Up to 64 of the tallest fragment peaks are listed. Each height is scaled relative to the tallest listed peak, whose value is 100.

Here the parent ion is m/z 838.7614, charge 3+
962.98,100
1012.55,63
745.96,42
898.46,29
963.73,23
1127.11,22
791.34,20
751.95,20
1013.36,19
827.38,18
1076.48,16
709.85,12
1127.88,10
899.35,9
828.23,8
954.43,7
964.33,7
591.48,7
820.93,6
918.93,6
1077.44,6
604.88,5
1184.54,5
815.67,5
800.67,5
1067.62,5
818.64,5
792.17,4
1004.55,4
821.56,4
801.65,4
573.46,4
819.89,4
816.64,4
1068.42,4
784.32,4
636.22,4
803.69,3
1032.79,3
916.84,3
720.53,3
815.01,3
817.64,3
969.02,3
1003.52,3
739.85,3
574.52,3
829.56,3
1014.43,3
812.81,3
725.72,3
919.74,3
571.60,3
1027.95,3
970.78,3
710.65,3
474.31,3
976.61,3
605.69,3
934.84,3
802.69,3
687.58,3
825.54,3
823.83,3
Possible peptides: {"FDTQVELTYFENGGILHYVIR": "99%"}
Mass error: +1.3 ppm
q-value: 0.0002
Observed mass: 2513.262 Da
Order taken from the database: F1-T3, Q4-V5, L7-T8, F10-R21
Annotated peaks: 709.85 y12^2, 791.34 y13^2, 898.46 y15^2, 962.98 y16^2, 1076.48 y18^2

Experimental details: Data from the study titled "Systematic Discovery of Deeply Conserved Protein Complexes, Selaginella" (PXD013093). Material from Selaginella moellendorffii was analysed. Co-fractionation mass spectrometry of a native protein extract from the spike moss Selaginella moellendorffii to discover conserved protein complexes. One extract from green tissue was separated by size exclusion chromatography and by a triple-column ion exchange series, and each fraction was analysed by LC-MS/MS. Sample details: run type: fraction series; material: green tissue; extract: native protein extract, size exclusion chromatography; fraction: SEC fraction 23. Digestion protease: trypsin. The instrument was Orbitrap Fusion Lumos. Expect fragment mass errors of up to 0.5 m/z.